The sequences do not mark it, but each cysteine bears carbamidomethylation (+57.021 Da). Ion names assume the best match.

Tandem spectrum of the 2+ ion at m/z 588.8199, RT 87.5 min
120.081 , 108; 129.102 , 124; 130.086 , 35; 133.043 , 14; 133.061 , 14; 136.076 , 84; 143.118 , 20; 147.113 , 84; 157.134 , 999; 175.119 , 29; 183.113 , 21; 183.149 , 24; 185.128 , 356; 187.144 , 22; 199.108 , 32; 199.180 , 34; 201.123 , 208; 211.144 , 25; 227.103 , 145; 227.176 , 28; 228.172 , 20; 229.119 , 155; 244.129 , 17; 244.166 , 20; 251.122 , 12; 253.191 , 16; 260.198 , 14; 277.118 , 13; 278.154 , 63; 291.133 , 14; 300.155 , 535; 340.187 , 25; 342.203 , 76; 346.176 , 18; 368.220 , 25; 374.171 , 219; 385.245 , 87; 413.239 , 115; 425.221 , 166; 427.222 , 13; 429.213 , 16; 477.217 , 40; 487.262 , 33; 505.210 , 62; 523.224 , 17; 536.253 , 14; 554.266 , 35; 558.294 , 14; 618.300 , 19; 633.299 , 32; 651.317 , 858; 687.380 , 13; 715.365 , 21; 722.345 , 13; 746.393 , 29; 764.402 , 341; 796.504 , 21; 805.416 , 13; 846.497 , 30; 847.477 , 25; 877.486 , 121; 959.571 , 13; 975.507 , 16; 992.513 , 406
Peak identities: a2 (157.134) | y5 (651.317) | b3 (300.155) | y8 (992.513) | b2 (185.128) | y6 (764.402) | internal-PEF (374.171) | internal-LD-28 (201.123) | y3 (425.221) | internal-LD (229.119) | internal-PE (227.103) | y1-18 (129.102) | y7 (877.486) | b4 (413.239) | Imm-F (120.081) | a4 (385.245) | y1 (147.113) | internal-LDI (342.203) | y2 (278.154) | internal-PEFM (505.210) | y1-17 (130.086) | y4 (554.266) | internal-IL-28 (199.180) | internal-PE-28 (199.108) | y6-18 (746.393) | internal-IL (227.176) | internal-LPE (340.187) | internal-LP (211.144) | internal-LP-28 (183.149) | y4-18 (536.253) | internal-EF (277.118)
Best candidate: ALDILPEFMK, probability 99%
Calculated mass: 1175.6260 Da | Share of listed intensity explained: 89% | Backbone bonds with an ion: 8 of 9 | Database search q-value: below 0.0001 | Protein: Vitellogenin domain-containing protein (apobb.1, A0A8C4GX89) | Position in protein: 2239-2248 | Precursor neutral mass: 1175.625 Da | Order not shown by the fragments: A1-L2

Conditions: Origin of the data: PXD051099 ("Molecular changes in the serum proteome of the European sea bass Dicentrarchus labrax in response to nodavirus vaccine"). Taxon: Dicentrarchus labrax. The sample: material: blood serum. The enzyme used for digestion was trypsin. The peptides were measured on Orbitrap Exploris 480.